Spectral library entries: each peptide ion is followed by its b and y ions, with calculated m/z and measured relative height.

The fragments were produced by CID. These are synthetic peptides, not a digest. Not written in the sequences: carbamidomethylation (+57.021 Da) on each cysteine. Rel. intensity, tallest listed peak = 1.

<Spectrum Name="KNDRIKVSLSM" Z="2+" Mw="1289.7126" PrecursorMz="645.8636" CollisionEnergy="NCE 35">
<Mz>237.0903 243.1452 314.1823 350.1744 358.1721 378.2298 389.2306 427.7640 437.2065 467.2811 471.2800 514.2732 524.7946 527.8220 536.2748 571.3380 581.8161 627.3573 664.3698 755.4523 777.4539 854.5207 933.5550 941.5527 1048.5819 1054.6367 1162.6249</Mz>
<int>0.113 0.028 0.014 0.042 0.042 0.014 0.042 0.113 0.056 0.056 0.127 0.211 0.056 0.648 0.155 1.000 0.394 0.465 0.070 0.225 0.113 0.310 0.169 0.085 0.070 0.056 0.127</int>
<assignment>"y2" "b2" "b5++" "y3" "b3" "b6++" "y7++" "b7++" "y4" "y8++" "b8++" "b4" "y9++" "b9++" "y5" "b10++" "y10++" "b5" "y6" "b6" "y7" "b7" "y8" "b8" "y9" "b9" "y10"</assignment>
</Spectrum>

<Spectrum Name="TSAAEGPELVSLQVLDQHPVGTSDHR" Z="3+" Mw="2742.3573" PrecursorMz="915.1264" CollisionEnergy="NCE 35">
<Mz>312.1779 331.1612 460.2038 517.2253 567.2759 624.7894 672.3060 681.3315 730.8657 743.3206 771.3744 794.8950 851.4370 856.4047 868.4272 894.9530 938.4760 944.4872 955.4731 1001.0292 1036.5366 1065.5505 1114.0769 1115.5712 1133.5447 1142.5876 1207.1090 1216.6006 1242.6276 1278.1461</Mz>
<int>0.050 0.020 0.040 0.030 0.010 0.020 0.010 0.020 0.020 0.020 0.010 0.040 0.030 0.030 0.050 0.220 0.020 0.140 0.020 0.050 0.030 0.010 0.540 0.210 0.060 1.000 0.410 0.050 0.190 0.100</int>
<assignment>"y2" "b4" "b5" "b6" "y10++" "y11++" "y6" "y12++" "y13++" "b8" "y7" "y14++" "y15++" "b9" "y8" "y16++" "b18++" "y17++" "b10" "y18++" "b20++" "y19++" "y20++" "b22++" "y10" "y21++" "y22++" "b24++" "y23++" "y24++"</assignment>
</Spectrum>

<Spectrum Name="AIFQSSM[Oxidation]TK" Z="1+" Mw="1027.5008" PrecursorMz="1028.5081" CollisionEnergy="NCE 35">
<Mz>332.1969 395.1959 460.2554 482.2279 547.2875 569.2599 634.3195 697.3185 781.3549 844.3869 882.4026 957.4710</Mz>
<int>0.020 0.170 0.060 0.310 0.230 0.530 0.160 0.270 0.220 1.000 0.230 0.030</int>
<assignment>"b3" "y3" "b4" "y4" "b5" "y5" "b6" "y6" "b7" "y7" "b8" "y8"</assignment>
</Spectrum>

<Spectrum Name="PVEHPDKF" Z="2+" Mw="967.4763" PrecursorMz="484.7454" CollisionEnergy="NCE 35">
<Mz>166.0863 197.1284 294.1812 322.1635 326.1711 338.1585 386.6848 402.2060 409.2082 436.2191 463.2299 506.2609 560.2827 643.3198 675.3097 772.3624 803.4046 871.4308</Mz>
<int>0.120 0.150 0.270 0.010 0.240 0.140 0.050 1.000 0.090 0.160 0.510 0.540 0.040 0.260 0.450 0.340 0.150 0.070</int>
<assignment>"y1" "b2" "y2" "y5++" "b3" "b6++" "y6++" "b7++" "y3" "y7++" "b4" "y4" "b5" "y5" "b6" "y6" "b7" "y7"</assignment>
</Spectrum>

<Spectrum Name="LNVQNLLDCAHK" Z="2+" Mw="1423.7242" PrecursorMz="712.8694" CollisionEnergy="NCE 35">
<Mz>228.1343 284.1717 327.2027 355.2088 428.7209 455.2613 485.7424 515.2395 549.7717 569.3042 599.3058 630.2664 639.8166 656.3273 682.3882 743.3505 795.4723 856.4346 910.4993 970.4775 1070.5299 1098.5360 1141.5670 1197.6045 1278.6260</Mz>
<int>0.270 0.070 0.160 0.060 0.040 0.120 0.030 0.610 0.120 0.140 1.000 0.760 0.140 0.380 0.330 0.860 0.070 0.420 0.240 0.960 0.040 0.440 0.040 0.210 0.240</int>
<assignment>"b2" "y2" "b3" "y3" "y7++" "b4" "y8++" "y4" "y9++" "b5" "y10++" "y5" "b11++" "y11++" "b6" "y6" "b7" "y7" "b8" "y8" "b9" "y9" "b10" "y10" "b11"</assignment>
</Spectrum>

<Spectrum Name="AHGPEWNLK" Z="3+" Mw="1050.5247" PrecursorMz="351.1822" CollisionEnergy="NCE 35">
<Mz>147.1128 246.6137 260.1969 266.1248 280.6632 339.6534 345.1845 374.2398 396.6748 453.2169 492.2201 560.3191</Mz>
<int>0.333 0.733 0.267 0.067 0.267 0.600 1.000 0.467 0.067 0.133 0.200 0.733</int>
<assignment>"y1" "b5++" "y2" "b3" "y4++" "b6++" "y5++" "y3" "b7++" "b8++" "b5" "y4"</assignment>
</Spectrum>

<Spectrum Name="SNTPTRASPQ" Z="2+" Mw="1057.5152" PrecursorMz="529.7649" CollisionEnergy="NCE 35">
<Mz>202.0822 244.1292 303.1299 330.1772 331.1612 364.6879 378.7036 400.1827 402.1983 429.2274 456.7303 486.2489 501.2303 657.3315 659.3471 728.3686 756.3999 815.4006 857.4476 912.4534</Mz>
<int>0.090 0.600 0.190 0.010 0.070 0.020 0.070 0.020 0.040 0.260 0.180 0.100 0.030 0.060 0.010 0.100 0.520 1.000 0.120 0.040</int>
<assignment>"b2" "y2" "b3" "y6++" "y3" "b7++" "y7++" "b4" "y4" "y8++" "b9++" "y9++" "b5" "b6" "y6" "b7" "y7" "b8" "y8" "b9"</assignment>
</Spectrum>

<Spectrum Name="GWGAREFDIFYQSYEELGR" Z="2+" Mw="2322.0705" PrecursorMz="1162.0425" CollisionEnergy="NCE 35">
<Mz>345.2245 474.2671 528.2678 603.3097 657.3104 766.3730 804.3787 833.8910 853.4050 919.4057 976.4629 981.4636 1011.9814 1032.4897 1040.4922 1133.5319 1144.5270 1179.5582 1291.5953 1342.6215 1404.6794 1470.6801 1519.7063 1557.7122 1666.7748 1720.7754 1795.8174 1849.8180 1978.8606</Mz>
<int>0.030 0.060 0.030 0.010 0.030 0.030 0.030 0.010 0.080 1.000 0.020 0.060 0.020 0.090 0.060 0.040 0.300 0.050 0.150 0.050 0.960 0.070 0.080 0.020 0.060 0.010 0.050 0.060 0.050</int>
<assignment>"y3" "y4" "b5" "y5" "b6" "y6" "b7" "y13++" "y7" "b8" "y15++" "y8" "y16++" "b9" "y17++" "y18++" "y9" "b10" "y10" "b11" "y11" "b12" "y12" "b13" "y13" "b14" "y14" "b15" "b16"</assignment>
</Spectrum>

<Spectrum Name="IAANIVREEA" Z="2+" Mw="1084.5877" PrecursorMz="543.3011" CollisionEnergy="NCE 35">
<Mz>185.1284 256.1656 348.1401 370.2085 415.7220 434.2560 451.2405 483.2926 486.7591 498.7773 504.2412 582.3610 603.3097 716.3937 738.4621 830.4366 867.5047 901.4738 972.5109</Mz>
<int>0.070 0.030 0.010 0.090 0.020 0.050 0.050 0.160 0.050 1.000 0.190 0.070 0.430 0.080 0.090 0.100 0.070 0.190 0.030</int>
<assignment>"b2" "b3" "y3" "b4" "y7++" "b8++" "y8++" "b5" "y9++" "b9++" "y4" "b6" "y5" "y6" "b7" "y7" "b8" "y8" "y9"</assignment>
</Spectrum>

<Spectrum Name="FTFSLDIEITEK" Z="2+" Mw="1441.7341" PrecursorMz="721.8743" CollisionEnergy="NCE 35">
<Mz>249.1234 276.1554 377.2031 396.1918 483.2238 490.2871 596.3079 597.8163 619.3297 711.3348 732.4138 824.4189 847.4407 953.4615 960.5248 1047.5569 1066.5455 1167.5933 1194.6252 1295.6730 1296.6359</Mz>
<int>0.060 0.010 0.110 0.020 0.080 0.070 0.140 0.670 0.170 0.080 0.200 0.040 1.000 0.040 0.470 0.400 0.070 0.020 0.420 0.020 0.020</int>
<assignment>"b2" "y2" "y3" "b3" "b4" "y4" "b5" "y10++" "y5" "b6" "y6" "b7" "y7" "b8" "y8" "y9" "b9" "b10" "y10" "y11" "b11"</assignment>
</Spectrum>

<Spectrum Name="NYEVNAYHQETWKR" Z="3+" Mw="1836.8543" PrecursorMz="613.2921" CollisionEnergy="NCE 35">
<Mz>278.1135 407.1561 492.7541 506.2245 574.2858 590.3409 666.8258 716.3600 780.8813 862.4130</Mz>
<int>0.090 0.080 0.020 0.030 0.040 0.010 0.200 0.350 1.000 0.040</int>
<assignment>"b2" "b3" "y7++" "b4" "y8++" "y4" "y10++" "y11++" "y12++" "y13++"</assignment>
</Spectrum>

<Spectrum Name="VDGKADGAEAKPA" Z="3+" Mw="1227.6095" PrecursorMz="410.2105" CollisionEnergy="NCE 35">
<Mz>187.1077 200.6132 215.1026 258.1448 293.6634 315.2027 322.1741 357.6745 379.6876 386.2398 400.2191 422.1958 471.2562 479.2536 507.7644 515.2824 521.7618 565.2778 586.2831 643.3046 714.3417 829.4050</Mz>
<int>0.130 0.020 0.160 0.030 0.300 0.020 0.030 0.130 0.020 0.200 0.050 0.040 0.190 0.020 0.850 0.170 0.040 1.000 0.030 0.160 0.030 0.020</int>
<assignment>"y2" "b4++" "b2" "y5++" "y6++" "y3" "y7++" "b8++" "y8++" "y4" "b4" "b9++" "b5" "y10++" "y11++" "y5" "b11++" "y12++" "b6" "b7" "b8" "y9"</assignment>
</Spectrum>

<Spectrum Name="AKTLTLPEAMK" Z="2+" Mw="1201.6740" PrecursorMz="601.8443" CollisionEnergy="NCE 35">
<Mz>200.1394 258.1630 278.1533 288.1465 301.1870 349.1904 414.2711 427.7527 478.2330 502.2783 515.3188 528.7916 566.3257 575.2858 628.4028 688.3698 789.4175 854.4982 902.5016 925.5353 1003.5493 1056.5758</Mz>
<int>0.208 0.028 0.028 0.042 0.069 0.083 0.111 0.042 0.014 0.042 0.083 0.028 0.153 0.431 0.153 0.264 0.556 0.069 0.417 0.042 1.000 0.097</int>
<assignment>"b2" "b5++" "y2" "y5++" "b3" "y3" "b4" "b8++" "y4" "y9++" "b5" "b10++" "y10++" "y5" "b6" "y6" "y7" "b8" "y8" "b9" "y9" "b10"</assignment>
</Spectrum>